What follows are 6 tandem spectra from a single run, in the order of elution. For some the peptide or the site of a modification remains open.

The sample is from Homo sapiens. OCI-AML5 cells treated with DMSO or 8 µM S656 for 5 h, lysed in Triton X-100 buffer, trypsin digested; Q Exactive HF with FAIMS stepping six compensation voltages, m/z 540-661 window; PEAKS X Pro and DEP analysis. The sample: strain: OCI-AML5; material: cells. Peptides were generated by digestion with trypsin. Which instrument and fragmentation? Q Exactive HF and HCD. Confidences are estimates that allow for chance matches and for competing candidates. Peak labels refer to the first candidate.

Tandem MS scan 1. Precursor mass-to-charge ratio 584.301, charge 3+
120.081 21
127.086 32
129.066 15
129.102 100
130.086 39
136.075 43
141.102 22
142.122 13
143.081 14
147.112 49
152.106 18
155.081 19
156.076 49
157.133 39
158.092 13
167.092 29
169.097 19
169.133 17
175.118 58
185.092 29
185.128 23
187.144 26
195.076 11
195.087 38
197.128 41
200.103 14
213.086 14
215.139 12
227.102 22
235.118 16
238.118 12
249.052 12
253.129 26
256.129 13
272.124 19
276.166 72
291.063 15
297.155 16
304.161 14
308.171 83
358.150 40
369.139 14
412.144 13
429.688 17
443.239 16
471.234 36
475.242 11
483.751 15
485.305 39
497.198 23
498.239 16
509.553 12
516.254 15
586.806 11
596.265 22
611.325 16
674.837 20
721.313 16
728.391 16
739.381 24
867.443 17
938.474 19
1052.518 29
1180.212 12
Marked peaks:
y1: 175.118
y2: 304.161
y3: 498.239
y4: 611.325
y5: 739.381
y6: 867.443
y7: 938.474
y8: 1052.518
y11++: 674.837
b2: 215.139
y1-NH3: 158.092
b2-H2O: 197.128
a2: 187.144
Peptide candidates:
1. LTTSPAQNAQQLH(cam)ER (leaning, 75%)

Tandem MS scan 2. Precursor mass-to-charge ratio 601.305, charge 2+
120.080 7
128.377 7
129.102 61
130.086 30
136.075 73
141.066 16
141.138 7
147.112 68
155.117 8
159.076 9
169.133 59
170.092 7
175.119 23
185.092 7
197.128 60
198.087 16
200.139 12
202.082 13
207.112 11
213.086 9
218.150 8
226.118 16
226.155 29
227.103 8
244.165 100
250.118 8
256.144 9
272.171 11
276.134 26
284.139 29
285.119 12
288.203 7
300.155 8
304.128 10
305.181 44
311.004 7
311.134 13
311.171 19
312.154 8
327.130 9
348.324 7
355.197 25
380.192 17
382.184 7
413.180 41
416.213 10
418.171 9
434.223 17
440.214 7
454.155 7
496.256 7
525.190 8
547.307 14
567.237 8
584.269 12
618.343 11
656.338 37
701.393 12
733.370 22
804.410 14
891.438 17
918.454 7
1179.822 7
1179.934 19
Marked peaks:
y1: 147.112
y2: 218.150
y3: 305.181
y4: 434.223
y5: 547.307
y6: 618.343
y7: 733.370
y8: 804.410
y9: 891.438
b2: 197.128
b3: 311.171
b6: 584.269
y1-H2O: 129.102
y1-NH3: 130.086
y2-H2O: 200.139
y4-H2O: 416.213
b4-H2O: 380.192
b6-NH3: 567.237
a2: 169.133
int DAL: 300.155
Peptide candidates:
1. (+26)-LGNSADALESAK (fairly confident, 85%)
Monoisotopic mass: 1200.5986 Da
Matched intensity: 42%
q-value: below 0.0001
Residues the ladder does not order: L1-G2

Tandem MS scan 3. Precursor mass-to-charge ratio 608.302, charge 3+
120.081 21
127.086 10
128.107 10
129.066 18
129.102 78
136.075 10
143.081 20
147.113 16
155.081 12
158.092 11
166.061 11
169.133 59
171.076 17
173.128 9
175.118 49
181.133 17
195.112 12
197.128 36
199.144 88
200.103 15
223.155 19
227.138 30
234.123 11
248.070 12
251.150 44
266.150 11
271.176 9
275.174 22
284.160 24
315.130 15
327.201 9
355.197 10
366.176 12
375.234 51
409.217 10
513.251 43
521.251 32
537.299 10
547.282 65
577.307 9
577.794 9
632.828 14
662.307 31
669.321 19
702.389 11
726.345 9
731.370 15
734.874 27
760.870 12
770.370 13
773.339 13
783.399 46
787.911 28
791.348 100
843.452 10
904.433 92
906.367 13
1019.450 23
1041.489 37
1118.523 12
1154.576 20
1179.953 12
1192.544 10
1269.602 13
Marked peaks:
y1: 175.118
y3: 375.234
y5: 547.282
y6: 662.307
y7: 791.348
y8: 904.433
y9: 1041.489
y9++: 521.251
y10: 1154.576
y10++: 577.794
y11: 1269.602
y14++: 770.370
b2: 227.138
b3: 284.160
b4: 355.197
b7: 669.321
y1-NH3: 158.092
y2-NH3: 271.176
y7-H2O: 773.339
y13-NH3++: 726.345
b3-H2O: 266.150
a2: 199.144
a4: 327.201
int GA: 129.066
int AQ: 200.103
int LH-CO: 223.155
int LH: 251.150
int QAD: 315.130
int DLH: 366.176
Peptide candidates:
1. (+26)-LSGAQADLHIEDGDSIR (fairly confident, 85%)
Monoisotopic mass: 1821.8857 Da
Matched intensity: 56%
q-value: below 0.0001
Residues the ladder does not order: L1-S2, Q5-A6, G13-D14, S15-I16

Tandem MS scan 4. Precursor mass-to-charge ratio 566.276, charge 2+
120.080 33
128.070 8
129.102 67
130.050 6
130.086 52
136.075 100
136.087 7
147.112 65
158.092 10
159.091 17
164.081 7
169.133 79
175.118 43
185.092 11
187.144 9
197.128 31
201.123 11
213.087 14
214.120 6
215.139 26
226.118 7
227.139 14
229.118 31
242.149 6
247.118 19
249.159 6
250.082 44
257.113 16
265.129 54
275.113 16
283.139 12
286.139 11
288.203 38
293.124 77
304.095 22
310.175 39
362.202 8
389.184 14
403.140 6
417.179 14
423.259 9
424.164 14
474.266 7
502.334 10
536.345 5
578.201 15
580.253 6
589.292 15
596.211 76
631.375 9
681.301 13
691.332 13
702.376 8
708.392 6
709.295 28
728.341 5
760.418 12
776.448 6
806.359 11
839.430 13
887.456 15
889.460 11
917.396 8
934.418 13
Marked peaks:
y1: 147.112
y2: 310.175
y3: 423.259
y4: 536.345
y6: 708.392
y7: 839.430
b2: 293.124
b3: 424.164
b5: 596.211
b6: 709.295
y1-H2O: 129.102
y1-NH3: 130.086
b2-H2O: 275.113
b5-H2O: 578.201
a1: 128.070
a2: 265.129
a6: 681.301
int DI-CO: 201.123
int DI: 229.118
int GDI: 286.139
int MGD: 304.095
int MGDI: 417.179
imm(Y): 136.075
Peptide candidates:
1. (+26)-EHMGDILYK (leaning, 75%)

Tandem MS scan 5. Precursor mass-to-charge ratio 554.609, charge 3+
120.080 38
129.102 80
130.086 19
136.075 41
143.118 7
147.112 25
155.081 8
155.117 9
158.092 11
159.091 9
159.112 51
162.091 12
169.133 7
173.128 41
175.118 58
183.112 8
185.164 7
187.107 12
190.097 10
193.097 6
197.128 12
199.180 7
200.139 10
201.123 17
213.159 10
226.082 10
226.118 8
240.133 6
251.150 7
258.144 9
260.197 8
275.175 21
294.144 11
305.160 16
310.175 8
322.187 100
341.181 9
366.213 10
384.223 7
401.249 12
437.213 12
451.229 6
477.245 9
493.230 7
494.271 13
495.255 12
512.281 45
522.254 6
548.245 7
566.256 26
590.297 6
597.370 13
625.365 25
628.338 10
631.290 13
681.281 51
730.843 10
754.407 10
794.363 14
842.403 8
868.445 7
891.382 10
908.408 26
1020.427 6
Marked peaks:
y1: 175.118
y2: 322.187
y3: 437.213
y4: 566.256
y5: 681.281
y6: 794.363
y7: 908.408
b1: 155.117
b4: 384.223
b5: 512.281
b6: 625.365
b7: 754.407
b8: 868.445
y1-NH3: 158.092
y2-NH3: 305.160
y4-H2O: 548.245
y7-NH3: 891.382
y8-NH3: 1020.427
y10-NH3++: 631.290
b4-H2O: 366.213
b5-H2O: 494.271
b5-NH3: 495.255
a6: 597.370
imm(F): 120.080
Peptide candidates:
1. (+26)-KAGTQIENIDEDFR (tentative, 40%)

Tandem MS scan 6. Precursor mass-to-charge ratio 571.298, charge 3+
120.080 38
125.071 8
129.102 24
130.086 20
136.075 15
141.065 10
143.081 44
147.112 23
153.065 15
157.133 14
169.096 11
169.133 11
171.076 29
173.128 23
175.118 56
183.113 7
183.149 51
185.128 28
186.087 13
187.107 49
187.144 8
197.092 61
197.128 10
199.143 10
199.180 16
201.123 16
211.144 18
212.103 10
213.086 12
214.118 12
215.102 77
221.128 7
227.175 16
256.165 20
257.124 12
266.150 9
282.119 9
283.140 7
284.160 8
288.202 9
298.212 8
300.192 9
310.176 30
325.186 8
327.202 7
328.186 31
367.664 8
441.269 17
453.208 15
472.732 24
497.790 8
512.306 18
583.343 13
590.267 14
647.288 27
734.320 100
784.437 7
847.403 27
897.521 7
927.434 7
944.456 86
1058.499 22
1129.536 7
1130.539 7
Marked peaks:
y1: 175.118
y3: 453.208
y4: 590.267
y5: 647.288
y6: 734.320
y6++: 367.664
y7: 847.403
y8: 944.456
y8++: 472.732
y9: 1058.499
y10: 1129.536
b2: 215.102
b3: 328.186
b4: 441.269
b5: 512.306
b6: 583.343
y8-NH3: 927.434
b2-H2O: 197.092
b3-H2O: 310.176
a2: 187.107
a3: 300.192
int AA: 143.081
int LA-CO: 157.133
int SI-CO: 173.128
int SI-H2O: 183.113
int PI-CO: 183.149
int LA: 185.128
int AN: 186.087
int IL-CO: 199.180
int SI: 201.123
int PI: 211.144
int NP: 212.103
int AAA: 214.118
int IL: 227.175
int LAA: 256.165
int AAN: 257.124
int SGH: 282.119
int ANP: 283.140
int ILA: 298.212
int NPI: 325.186
int LAAA: 327.202
imm(Y): 136.075
y10 M+1: 1130.539
Peptide candidates:
1. (+26)-TSILAAANPISGHYDR (fairly confident, 90%)
Monoisotopic mass: 1710.8689 Da
Matched intensity: 79%
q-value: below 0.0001
Residues the ladder does not order: T1-S2, Y14-D15